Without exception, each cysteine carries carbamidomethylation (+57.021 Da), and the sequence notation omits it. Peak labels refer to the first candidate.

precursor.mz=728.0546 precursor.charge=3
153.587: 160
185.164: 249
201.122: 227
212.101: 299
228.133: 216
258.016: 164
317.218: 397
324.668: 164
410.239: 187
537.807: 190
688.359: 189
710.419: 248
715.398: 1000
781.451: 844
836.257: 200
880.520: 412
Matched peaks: 317.218: y(3); 715.398: y(7); 710.419: b(8); 781.451: b(9); 880.520: b(10); 212.101: b(3)-H2O; 228.133: int(LN); 410.239: int(PAAAV)
Top hit: ASALKPAAAVLNMNDPSVDGLK, 60%

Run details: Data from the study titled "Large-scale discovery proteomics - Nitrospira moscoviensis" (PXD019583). The biological source of the sample is Nitrospira moscoviensis. Digestion enzyme: trypsin. The experiment used Q Exactive as its mass spectrometer.